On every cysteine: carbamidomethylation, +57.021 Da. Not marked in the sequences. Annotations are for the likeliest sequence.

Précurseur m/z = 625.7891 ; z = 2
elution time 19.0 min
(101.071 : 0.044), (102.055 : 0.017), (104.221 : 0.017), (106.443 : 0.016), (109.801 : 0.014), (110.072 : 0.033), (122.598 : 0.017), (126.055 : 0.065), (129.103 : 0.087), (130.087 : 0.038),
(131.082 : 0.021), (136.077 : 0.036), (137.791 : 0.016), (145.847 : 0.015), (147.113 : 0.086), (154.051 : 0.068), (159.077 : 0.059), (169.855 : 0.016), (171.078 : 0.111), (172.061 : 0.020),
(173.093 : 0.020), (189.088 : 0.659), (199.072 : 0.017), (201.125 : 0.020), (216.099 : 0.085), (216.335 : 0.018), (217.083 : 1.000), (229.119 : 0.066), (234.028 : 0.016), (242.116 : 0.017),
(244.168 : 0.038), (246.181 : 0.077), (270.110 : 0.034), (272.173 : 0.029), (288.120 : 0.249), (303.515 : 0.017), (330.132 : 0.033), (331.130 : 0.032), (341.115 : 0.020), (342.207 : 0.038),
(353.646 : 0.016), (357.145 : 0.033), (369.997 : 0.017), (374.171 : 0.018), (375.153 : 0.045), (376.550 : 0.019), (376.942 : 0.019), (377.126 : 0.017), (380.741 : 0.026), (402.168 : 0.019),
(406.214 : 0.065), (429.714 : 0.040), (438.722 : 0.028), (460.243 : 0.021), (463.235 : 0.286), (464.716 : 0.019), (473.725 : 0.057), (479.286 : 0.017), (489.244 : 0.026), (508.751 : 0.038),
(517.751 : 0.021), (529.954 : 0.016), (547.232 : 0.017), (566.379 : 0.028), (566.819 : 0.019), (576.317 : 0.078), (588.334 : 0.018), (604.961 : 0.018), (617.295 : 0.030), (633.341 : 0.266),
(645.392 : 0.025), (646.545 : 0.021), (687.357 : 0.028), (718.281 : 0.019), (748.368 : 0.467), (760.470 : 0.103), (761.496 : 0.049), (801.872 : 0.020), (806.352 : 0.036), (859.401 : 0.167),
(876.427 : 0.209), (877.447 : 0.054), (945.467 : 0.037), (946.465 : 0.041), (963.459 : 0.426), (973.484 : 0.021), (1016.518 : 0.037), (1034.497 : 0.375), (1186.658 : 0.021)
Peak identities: 147.113: y1 +K; 246.181: y2 +V; 406.214: y3 +C; 463.235: y4 +G; 576.317: y5 +L; 633.341: y6 +G; 748.368: y7 +D; 876.427: y8 +Q; 438.722: y8^2+; 963.459: y9 +S; 1034.497: y10 +A; 517.751: y10^2+; 217.083: b2 +SE; 288.120: b3 +A; 375.153: b4 +S; 129.103: y1-18; 130.087: y1-17; 859.401: y8-17; 429.714: y8-18^2+; 473.725: y9-17^2+; 508.751: y10-18^2+; 199.072: b2-18; 270.110: b3-18; 357.145: b4-18; 189.088: a2; 131.082: int(AS-28); 159.077: int(AS); 216.099: int(SQ); 101.071: imm Q; 102.055: imm E
Candidate: SEASQDGLGCVK
How sure: confident
Modified residues: only the fixed ones
Theoretical neutral mass: 1249.5609 Da
Intensity explained: 75%
Cleavages seen: 10 of 11
Taxon: Homo sapiens
Measured neutral mass: 1249.564 Da
Order taken from the database: S1-E2

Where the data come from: Sample origin: Homo sapiens. Frag. method: HCD.